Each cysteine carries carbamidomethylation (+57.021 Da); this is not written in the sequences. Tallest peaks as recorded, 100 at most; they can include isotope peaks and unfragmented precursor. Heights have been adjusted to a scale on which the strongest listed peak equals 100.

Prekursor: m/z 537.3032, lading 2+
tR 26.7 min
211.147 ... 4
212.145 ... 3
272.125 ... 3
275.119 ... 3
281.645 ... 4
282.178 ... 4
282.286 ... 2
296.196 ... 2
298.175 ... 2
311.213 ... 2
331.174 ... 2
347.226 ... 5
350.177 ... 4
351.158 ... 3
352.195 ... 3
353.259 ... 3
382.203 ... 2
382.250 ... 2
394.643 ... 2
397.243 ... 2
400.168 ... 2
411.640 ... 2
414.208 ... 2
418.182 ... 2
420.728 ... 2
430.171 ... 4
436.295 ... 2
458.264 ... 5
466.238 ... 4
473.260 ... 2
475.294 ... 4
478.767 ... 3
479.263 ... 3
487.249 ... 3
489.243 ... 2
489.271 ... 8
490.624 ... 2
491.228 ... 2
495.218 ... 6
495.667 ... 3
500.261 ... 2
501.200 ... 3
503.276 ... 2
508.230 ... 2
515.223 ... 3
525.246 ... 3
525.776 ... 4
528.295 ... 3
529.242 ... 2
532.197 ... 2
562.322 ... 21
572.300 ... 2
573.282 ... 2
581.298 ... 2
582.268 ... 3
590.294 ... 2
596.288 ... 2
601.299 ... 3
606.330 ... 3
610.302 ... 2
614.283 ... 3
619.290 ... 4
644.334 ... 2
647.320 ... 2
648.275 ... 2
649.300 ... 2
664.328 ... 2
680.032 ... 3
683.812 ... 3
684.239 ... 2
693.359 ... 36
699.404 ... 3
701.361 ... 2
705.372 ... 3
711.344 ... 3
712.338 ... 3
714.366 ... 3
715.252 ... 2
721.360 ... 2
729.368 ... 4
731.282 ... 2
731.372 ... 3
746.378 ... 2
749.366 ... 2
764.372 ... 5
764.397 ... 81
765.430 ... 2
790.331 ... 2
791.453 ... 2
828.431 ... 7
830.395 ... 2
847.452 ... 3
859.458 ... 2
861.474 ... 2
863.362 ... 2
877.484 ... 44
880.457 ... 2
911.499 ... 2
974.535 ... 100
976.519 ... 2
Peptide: VPIAMSQTVK
Confidence: near certain, 99%
Modified residues: none
Formula: C47H84N12O14S
Matched intensity: 57%
Species: Caulobacter vibrioides
Annotation: y3 (347.226), y4 (475.294), y5 (562.322), y6 (693.359), y7 (764.397), y8 (877.484), y9 (974.535), b8 (828.431), y4-NH3 (458.264), y7-H2O (746.378), y9-H2O(2+) (478.767), y9-NH3(2+) (479.263), p-H2O(2+) (528.295)

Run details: Derived from Caulobacter vibrioides NA1000. Conditions of this sample: strain: NA1000; material: whole cells. Proteolysis: trypsin. Instrument = timsTOF Pro.